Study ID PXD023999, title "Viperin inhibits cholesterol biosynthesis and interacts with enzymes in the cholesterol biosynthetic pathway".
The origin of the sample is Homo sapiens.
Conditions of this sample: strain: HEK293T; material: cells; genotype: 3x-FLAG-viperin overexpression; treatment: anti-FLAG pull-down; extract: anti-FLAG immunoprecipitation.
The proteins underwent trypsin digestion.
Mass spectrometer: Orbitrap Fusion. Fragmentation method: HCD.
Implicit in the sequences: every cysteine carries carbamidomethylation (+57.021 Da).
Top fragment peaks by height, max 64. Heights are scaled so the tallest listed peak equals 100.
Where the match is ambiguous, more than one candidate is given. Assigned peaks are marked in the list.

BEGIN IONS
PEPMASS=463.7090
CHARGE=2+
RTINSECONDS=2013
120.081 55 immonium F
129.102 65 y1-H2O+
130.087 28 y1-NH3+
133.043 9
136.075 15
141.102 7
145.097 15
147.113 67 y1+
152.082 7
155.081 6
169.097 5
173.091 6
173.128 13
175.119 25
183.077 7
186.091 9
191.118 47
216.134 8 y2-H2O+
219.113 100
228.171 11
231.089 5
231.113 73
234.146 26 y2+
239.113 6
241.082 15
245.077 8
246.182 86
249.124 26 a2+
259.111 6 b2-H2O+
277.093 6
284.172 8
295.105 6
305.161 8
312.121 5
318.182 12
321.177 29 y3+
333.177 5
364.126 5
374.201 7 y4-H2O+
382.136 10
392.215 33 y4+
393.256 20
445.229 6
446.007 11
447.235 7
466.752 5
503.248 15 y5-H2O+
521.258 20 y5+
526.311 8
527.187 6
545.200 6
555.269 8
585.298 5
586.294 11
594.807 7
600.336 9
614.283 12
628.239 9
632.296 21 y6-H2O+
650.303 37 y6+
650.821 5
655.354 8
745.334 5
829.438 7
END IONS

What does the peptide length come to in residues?
8 amino acid residues.

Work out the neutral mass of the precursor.
From (m/z − 1.00728) × 2 we get 925.403 Da.

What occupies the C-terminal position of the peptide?
Lysine [K].

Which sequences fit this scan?
EFEEASSK 99%

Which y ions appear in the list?
y1, y2, y3, y4, y5 and y6.

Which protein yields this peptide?
Regulation of nuclear pre-mRNA domain-containing protein 2 (RPRD2, Q5VT52), residues 242 to 249.

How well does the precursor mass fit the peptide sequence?
That is an error of +0.6 ppm, since the calculated m/z is 463.7087.